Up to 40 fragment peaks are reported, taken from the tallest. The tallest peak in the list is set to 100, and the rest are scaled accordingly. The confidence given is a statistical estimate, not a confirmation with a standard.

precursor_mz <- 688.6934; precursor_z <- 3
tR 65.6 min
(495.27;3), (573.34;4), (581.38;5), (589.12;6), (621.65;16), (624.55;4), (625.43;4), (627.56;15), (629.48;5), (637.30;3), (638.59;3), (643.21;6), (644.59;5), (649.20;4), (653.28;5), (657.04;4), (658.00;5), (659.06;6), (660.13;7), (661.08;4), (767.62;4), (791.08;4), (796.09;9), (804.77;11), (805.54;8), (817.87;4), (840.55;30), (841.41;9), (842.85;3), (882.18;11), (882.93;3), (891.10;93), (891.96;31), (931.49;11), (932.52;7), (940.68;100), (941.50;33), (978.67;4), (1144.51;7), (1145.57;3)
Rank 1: ALVTAS[Formyl]VHLPEEWDDILK
Conf.: speculative, 30%
Also possible: none
Neutral mass: 2063.058 Da
Peak annotations: y16^2 = 940.68 | y15^2 = 891.10 | y14^2 = 840.55 | y16-18^3 or y16-17^3 = 621.65 | y16^3 = 627.56 | y15-18^2 = 882.18 | y13^2 = 804.77 | y16-18^2 = 931.49 | y13-18^2 = 796.09 | y9 = 1144.51 | b12^2 = 638.59 | y9 isotope = 1145.57

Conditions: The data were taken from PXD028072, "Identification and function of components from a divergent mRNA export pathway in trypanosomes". The sample was taken from Trypanosoma cruzi Dm28c. Peptides were generated by digestion with trypsin. The instrument used was LTQ Orbitrap XL ETD. Fragment masses are of low resolution, good to about 0.5 m/z.